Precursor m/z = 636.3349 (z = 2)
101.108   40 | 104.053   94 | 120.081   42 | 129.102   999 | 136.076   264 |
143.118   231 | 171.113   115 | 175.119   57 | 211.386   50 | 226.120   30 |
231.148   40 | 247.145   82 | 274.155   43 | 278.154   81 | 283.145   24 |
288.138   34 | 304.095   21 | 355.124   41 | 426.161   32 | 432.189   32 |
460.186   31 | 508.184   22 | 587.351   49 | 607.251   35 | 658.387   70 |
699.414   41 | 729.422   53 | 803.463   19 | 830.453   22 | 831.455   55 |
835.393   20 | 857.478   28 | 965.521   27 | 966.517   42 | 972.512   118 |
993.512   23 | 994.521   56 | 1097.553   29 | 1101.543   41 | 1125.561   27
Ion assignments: y1 (175.119), y5 (587.351), y6 (658.387), y7 (729.422), y9 (857.478), y10 (972.512), y11 (1101.543), b2 (171.113), b12 (1097.553), a2 (143.118)
Peptide: AVEN[Deamidated]GAAAIVAER (0.99)
Theoretical neutral mass: 1270.6517 Da; Bonds covered: 7 of 12; Source protein: UDP-N-acetylmuramoyl-L-alanyl-D-glutamate--2,6-diaminopimelate ligase (murE, Q03523); Protein positions: 57-69; Order taken from the database: A1-V2, G5-A6, I9-E12

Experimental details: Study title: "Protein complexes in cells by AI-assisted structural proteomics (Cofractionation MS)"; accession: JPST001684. The sample was prepared from Bacillus subtilis subsp. subtilis str. 168. Recorded for this sample: strain: 168. Digestion of the proteins employed trypsin. Note that the instrument was Q Exactive.